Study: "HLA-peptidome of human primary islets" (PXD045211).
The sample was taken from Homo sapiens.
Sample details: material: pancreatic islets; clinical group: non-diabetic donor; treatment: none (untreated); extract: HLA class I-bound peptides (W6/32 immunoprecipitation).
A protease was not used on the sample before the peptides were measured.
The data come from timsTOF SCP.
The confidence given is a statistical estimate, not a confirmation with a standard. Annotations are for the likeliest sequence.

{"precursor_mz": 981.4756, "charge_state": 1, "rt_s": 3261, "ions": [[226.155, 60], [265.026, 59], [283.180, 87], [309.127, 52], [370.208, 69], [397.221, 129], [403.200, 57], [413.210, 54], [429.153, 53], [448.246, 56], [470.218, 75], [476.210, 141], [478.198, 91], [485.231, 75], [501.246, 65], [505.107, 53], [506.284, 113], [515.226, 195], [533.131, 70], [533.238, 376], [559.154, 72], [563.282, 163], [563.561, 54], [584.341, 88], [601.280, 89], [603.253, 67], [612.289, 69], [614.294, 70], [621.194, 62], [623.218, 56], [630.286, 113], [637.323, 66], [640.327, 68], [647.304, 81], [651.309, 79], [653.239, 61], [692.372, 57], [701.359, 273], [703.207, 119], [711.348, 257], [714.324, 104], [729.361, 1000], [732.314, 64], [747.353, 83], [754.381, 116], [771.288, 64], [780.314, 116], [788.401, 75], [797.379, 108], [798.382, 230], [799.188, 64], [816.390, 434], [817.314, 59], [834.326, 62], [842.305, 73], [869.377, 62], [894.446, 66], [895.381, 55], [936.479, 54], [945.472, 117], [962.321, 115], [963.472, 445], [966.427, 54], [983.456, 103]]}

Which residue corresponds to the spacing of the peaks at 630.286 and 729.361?
That is a gap of 99.075, so it matches valine (V) (residue mass 99.068).

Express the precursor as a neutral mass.
Subtract 1.00728 from the m/z and multiply the result by 1: 980.468 Da.

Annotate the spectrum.
b8 at 729.361; prec-H2O at 963.472; b9 at 816.390; b6 at 533.238; a8 at 701.359; b8-H2O at 711.348; b9-H2O at 798.382; b6-H2O at 515.226; y6 at 563.282; b5 at 476.210; b7 at 630.286; y8 at 797.379; a9 at 788.401; b7-H2O at 612.289; y9 at 894.446

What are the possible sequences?
SPFSGGPVSF
Confidence in the match: firm

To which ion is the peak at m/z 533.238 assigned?
m/z 533.238 is b6: the first 6 residues (SPFSGG), charge 1+.